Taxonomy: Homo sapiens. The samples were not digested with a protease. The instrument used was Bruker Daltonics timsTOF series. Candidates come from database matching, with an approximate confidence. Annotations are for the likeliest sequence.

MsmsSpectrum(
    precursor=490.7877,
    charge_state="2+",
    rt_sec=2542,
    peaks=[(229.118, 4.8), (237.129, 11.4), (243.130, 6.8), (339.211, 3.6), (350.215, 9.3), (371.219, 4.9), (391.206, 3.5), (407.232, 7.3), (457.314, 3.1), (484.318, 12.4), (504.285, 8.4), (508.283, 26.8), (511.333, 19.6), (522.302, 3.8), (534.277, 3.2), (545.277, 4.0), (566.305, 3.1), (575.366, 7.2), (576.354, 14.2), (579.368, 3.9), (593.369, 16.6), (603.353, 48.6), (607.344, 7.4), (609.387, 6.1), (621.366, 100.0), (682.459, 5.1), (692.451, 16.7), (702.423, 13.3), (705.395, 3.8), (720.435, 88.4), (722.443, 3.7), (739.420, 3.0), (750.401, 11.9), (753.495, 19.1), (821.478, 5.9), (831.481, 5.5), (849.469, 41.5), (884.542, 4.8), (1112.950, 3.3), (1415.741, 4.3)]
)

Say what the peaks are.
229.12 int(VE) | 237.13 b2 | 243.13 y2-H2O | 350.22 b3 | 371.22 int(GTLV) | 407.23 b4 | 508.28 b5 | 593.37 a6 | 603.35 b6-H2O | 621.37 b6 | 702.42 b7-H2O | 720.44 b7 | 821.48 a8 | 849.47 b8

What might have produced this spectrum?
* VHIGTLVEL (0.99)